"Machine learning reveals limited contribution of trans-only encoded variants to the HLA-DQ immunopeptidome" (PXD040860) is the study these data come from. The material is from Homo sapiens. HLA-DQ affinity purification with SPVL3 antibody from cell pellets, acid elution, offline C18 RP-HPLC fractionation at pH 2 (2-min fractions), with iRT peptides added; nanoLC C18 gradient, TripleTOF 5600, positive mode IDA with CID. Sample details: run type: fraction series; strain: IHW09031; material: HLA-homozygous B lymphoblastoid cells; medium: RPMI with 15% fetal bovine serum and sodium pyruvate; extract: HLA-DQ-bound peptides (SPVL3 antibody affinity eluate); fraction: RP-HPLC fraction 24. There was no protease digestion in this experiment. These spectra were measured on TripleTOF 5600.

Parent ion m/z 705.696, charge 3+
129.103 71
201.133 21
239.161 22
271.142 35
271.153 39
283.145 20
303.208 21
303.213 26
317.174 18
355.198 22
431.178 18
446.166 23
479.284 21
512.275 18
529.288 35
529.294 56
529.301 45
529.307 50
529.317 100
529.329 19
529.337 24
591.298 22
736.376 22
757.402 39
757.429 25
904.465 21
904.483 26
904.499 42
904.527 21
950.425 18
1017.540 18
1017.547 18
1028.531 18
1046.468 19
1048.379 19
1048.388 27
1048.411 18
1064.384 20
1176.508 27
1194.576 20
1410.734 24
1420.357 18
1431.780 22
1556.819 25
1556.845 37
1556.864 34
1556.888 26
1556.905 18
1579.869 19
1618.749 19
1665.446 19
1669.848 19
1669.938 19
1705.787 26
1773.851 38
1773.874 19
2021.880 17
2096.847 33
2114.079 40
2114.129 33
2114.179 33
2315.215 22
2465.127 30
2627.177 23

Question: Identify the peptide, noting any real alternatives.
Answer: DSDQLFYTKIFLDPEKR (confidence 99%)

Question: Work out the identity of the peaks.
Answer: y4+ (529.307), y12+ (1556.845), y7+ (904.483), y2+ (303.213), y6+ (757.429), b12++ (736.376), b10-NH3+ (1194.576), y13+ (1669.938), y8+ (1017.547), y4-NH3+ (512.275)

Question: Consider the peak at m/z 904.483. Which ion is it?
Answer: That peak, m/z 904.483, is y7+: the last 7 residues (FLDPEKR), charge 1+.

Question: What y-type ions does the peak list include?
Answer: y2, y4, y6, y7, y8, y12 and y13.

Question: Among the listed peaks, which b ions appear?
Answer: b12.